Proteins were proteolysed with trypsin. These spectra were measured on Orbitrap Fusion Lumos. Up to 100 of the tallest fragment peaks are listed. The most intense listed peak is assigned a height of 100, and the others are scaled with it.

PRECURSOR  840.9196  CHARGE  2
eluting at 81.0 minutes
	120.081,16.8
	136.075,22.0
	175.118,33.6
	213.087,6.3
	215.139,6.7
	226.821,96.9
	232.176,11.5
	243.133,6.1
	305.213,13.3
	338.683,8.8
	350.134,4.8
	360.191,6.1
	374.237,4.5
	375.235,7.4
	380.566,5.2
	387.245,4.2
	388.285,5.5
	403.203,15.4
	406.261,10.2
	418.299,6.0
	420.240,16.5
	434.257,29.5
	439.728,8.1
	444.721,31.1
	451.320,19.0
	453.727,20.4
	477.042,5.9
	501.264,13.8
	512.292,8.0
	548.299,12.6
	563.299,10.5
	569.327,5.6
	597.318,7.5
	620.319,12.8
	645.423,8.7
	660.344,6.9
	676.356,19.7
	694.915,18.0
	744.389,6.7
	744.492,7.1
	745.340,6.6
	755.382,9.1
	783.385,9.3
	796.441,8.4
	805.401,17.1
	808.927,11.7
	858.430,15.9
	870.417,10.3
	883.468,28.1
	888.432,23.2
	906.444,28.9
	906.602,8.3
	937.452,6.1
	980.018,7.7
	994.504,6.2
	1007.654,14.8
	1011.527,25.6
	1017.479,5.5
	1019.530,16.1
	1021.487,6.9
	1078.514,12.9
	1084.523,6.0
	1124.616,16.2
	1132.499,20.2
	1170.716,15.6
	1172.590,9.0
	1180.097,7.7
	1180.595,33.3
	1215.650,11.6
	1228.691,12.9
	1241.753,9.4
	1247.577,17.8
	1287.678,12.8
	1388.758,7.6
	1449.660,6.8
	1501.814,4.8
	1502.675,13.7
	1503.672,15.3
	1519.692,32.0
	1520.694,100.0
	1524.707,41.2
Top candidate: [TMTpro]-EYFNYGWLER
P(correct): 0.80
Lower-ranked matches: [TMTpro]-EYFNYGWIER (prob. 0.15)
The sequence fits with Ile and with Leu.
Neutral mass: 1679.825 Da
Peak annotations for the first candidate:
175.118  y1
660.344  y5
937.452  y7
1084.523  y8
1247.577  y9
434.257  b1
597.318  b2
744.389  b3
858.430  b4
1021.487  b5
1078.514  b6
805.401  y6-H2O
403.203  y6-H2O 2+
406.261  a1
569.327  a2
120.081  F immonium
136.075  Y immonium
305.213  intact tag